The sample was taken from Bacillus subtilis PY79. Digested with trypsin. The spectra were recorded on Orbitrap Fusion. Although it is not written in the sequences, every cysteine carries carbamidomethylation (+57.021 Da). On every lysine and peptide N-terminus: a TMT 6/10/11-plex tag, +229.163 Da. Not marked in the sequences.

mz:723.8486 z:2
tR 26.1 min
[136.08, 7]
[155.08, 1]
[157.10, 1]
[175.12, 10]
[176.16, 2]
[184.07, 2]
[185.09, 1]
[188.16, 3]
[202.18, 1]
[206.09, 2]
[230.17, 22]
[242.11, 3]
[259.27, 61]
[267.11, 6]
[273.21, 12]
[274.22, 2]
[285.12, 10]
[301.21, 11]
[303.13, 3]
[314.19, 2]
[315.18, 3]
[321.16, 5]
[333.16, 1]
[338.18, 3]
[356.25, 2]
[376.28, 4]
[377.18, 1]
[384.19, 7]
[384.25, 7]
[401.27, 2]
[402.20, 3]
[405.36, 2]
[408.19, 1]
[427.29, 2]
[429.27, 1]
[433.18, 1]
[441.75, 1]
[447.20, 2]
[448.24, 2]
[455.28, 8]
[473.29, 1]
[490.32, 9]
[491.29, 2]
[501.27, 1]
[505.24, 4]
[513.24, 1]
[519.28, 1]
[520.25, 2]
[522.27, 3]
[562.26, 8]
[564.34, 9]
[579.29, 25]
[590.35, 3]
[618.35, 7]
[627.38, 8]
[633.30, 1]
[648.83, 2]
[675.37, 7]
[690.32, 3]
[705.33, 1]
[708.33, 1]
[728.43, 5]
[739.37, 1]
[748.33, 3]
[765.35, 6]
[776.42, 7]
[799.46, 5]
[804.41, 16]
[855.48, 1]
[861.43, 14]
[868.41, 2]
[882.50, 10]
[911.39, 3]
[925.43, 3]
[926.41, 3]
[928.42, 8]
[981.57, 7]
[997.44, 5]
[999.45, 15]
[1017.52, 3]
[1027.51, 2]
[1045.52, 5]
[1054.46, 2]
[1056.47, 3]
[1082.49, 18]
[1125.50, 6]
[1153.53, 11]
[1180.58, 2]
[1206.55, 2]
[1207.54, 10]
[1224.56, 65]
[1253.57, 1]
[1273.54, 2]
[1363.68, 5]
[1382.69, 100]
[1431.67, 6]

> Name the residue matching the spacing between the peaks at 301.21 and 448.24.
The spacing comes out at 147.03. That corresponds to methionine (M) with oxidation, residue mass 147.04.

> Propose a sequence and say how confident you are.
AM[Oxidation]AYGEGPSYR (very high, 99%)

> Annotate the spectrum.
579.29	y5
230.17	whole tag
1082.49	y10-CH4SO
804.41	b6-CH4SO
999.45	y9
861.43	b7-CH4SO
273.21	a1
301.21	b1
175.12	y1
455.28	b3-CH4SO
562.26	y5-NH3
928.42	y8
675.37	b5-CH4SO
618.35	b4-CH4SO
136.08	imm. Y
384.25	b2-CH4SO
765.35	y7
321.16	y2-NH3
1045.52	b9-CH4SO
505.24	y4-NH3
748.33	y7-NH3
242.11	GPS internal
925.43	b7
338.18	y2
690.32	y6-H2O
522.27	y4
911.39	y8-NH3
868.41	b6
491.29	a3
448.24	b2
708.33	y6
519.28	b3
739.37	b5
501.27	b3-H2O
408.19	y3-NH3

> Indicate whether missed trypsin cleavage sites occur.
There are none.